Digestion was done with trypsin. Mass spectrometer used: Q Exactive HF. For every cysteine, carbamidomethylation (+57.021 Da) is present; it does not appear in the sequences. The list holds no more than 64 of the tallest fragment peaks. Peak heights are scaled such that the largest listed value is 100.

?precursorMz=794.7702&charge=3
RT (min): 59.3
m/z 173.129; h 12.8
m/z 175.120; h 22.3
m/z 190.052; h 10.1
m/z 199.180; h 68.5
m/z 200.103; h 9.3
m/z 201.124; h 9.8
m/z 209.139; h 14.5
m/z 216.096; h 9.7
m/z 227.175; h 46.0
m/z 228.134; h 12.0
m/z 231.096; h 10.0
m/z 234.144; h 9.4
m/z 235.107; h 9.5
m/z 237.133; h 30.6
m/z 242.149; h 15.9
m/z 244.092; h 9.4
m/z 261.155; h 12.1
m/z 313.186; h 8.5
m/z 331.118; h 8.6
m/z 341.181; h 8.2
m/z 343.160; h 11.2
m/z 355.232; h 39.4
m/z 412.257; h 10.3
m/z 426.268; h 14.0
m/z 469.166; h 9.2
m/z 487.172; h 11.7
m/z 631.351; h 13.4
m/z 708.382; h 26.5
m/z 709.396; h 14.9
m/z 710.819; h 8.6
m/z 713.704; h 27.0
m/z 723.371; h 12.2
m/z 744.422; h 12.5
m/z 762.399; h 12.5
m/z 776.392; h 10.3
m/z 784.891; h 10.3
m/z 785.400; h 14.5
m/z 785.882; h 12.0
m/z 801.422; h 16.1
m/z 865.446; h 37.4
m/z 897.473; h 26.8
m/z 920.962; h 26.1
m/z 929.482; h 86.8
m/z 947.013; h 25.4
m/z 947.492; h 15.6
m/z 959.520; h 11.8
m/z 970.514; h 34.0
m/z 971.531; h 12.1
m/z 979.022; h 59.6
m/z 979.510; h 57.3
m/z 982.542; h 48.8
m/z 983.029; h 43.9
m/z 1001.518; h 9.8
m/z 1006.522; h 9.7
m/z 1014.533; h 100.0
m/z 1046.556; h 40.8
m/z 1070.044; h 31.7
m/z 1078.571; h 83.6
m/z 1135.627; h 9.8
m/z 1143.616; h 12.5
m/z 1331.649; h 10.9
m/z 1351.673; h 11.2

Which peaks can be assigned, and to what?
y1 +R 175.120 | y5 631.351 | y6 +L 744.422 | y8 +NT 959.520 | y12++ 723.371 | y13++ +R 801.422 | y14++ +Q 865.446 | y15++ +Q 929.482 | y16++ +V 979.022 | y17++ +A 1014.533 | y18++ +Q 1078.571 | b2 +IL 227.175 | b3 +Q 355.232 | b4 +A 426.268 | y11-NH3 1331.649 | y15-NH3++ 920.962 | y16-CH4SO++ 947.013 | y16-NH3++ 970.514 | y18-NH3++ 1070.044 | a2 199.180 | internal-QA 200.103 | internal-NT 216.096 | internal-VQ 228.134 | internal-LQ 242.149 | internal-LQA 313.186 | internal-LQAV 412.257

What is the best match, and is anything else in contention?
ILQAVQQRPEIM(+15.99)NTLNQITR (confidence 99%)